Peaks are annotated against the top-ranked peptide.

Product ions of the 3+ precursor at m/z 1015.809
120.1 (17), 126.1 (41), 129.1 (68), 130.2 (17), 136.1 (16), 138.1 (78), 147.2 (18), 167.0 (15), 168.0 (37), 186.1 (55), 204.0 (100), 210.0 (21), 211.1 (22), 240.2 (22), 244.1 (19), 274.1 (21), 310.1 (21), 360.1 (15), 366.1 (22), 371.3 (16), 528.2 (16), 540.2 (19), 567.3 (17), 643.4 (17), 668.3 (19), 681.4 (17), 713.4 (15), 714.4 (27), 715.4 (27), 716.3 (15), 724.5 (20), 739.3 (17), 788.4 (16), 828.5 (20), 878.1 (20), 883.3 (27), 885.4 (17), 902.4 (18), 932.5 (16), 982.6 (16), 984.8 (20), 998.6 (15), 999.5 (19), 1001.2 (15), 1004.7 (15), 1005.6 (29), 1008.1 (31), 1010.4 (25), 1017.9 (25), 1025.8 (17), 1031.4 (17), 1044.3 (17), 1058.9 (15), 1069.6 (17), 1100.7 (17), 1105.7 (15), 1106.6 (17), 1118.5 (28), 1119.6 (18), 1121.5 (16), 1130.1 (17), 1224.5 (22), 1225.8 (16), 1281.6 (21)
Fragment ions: 147.2 y1 +K | 310.1 y2 +Y | 540.2 y4 +TE | 788.4 y6 +TF | 902.4 y7 +N | 1031.4 y8 +E | 1118.5 y9 +S | 1281.6 y10 +Y | 371.3 b3 +KEL | 186.1 b3²⁺ | 1105.7 b10 | 883.3 b16²⁺ | 1008.1 b18²⁺ +YS | 129.1 y1-H2O | 885.4 y7-NH3 | 240.2 b2-H2O | 528.2 b5-NH3 | 120.1 imm F | 136.1 imm Y | 1119.6 y9 M+1
Ranking:
  KELSSFIDKGQELCADYSENTFTEYK (prob. 99%)
Share of listed intensity explained: 32%
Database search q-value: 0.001
Protein: Vitamin D-binding protein (GC, P02774)
Position in protein: 394-419
Taxon: Homo sapiens
Precursor neutral mass: 3044.405 Da

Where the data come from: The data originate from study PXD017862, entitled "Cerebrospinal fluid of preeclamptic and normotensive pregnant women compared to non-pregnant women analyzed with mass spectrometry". The sample derives from Homo sapiens. Sample conditions: material: cerebrospinal fluid. The proteins were cleaved with trypsin. Instrument and fragmentation method: Orbitrap Fusion Lumos, HCD. Fragment masses are of low resolution, good to about 0.5 m/z.